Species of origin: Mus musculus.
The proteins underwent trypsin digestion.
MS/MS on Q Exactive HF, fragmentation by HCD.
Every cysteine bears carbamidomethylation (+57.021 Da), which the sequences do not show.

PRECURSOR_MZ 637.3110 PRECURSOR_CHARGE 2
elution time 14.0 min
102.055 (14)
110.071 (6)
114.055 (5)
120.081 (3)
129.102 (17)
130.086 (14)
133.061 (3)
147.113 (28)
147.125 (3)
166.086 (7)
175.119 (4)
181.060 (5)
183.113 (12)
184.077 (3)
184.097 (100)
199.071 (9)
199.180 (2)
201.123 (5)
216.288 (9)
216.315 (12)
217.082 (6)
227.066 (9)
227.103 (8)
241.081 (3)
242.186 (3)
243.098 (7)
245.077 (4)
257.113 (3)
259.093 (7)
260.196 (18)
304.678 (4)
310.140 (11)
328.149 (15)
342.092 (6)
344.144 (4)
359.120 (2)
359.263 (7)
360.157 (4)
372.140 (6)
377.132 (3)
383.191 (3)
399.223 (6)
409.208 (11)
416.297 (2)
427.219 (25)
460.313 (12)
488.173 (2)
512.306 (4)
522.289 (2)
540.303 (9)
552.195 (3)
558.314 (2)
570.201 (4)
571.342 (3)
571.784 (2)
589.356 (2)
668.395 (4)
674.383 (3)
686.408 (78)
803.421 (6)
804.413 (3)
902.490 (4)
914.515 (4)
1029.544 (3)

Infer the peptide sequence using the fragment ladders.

The neutral mass is 1272.607 Da for the 2+ precursor at m/z 637.3110.

y-ion ladder, read starting at the C-terminus, from H2O plus a proton (19.018):
y1 147.113: +128.095 = K
y2 260.196: +113.083 = L/I
y3 359.263: +99.067 = V
y4 460.313: +101.050 = T
y5 589.356: +129.043 = E
y6 686.408: +97.052 = P
y? 914.515: +228.107 = a mass that would fit D + L/I, or E + V, or M + P
y? 1029.544: +115.029 = D
Gap between the last y ion and the whole peptide (MH+): 244.07 = a mass that would fit D + E, or M(+15.99) + P

Putting the steps together: [244.07 Da]D[228.107 Da]PETVLK. This is not a full sequence. L = Leu or Ile.

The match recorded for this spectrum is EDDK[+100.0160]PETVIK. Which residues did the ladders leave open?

ED accounts for the 244.07 gap (calc. 244.070).
K[+100.0160] accounts for the 228.107 gap (calc. 228.111).
Peptide mass: 1272.609 Da (calculated).

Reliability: 0.99
Fragment ions: 102.055 a1+, 129.102 y1-H2O+, 130.086 y1-NH3+, 147.113 y1+, 217.082 a2+, 227.066 b2-H2O+, 242.186 y2-H2O+, 245.077 b2+, 260.196 y2+, 310.140 internal PET-H2O, 328.149 internal PET, 342.092 b3-H2O+, 359.263 y3+, 427.219 internal PETV, 460.313 y4+, 540.303 internal PETVI, 570.201 b4-H2O+, 571.342 y5-H2O+, 589.356 y5+, 668.395 y6-H2O+, 686.408 y6+, 914.515 y7+, 1029.544 y8+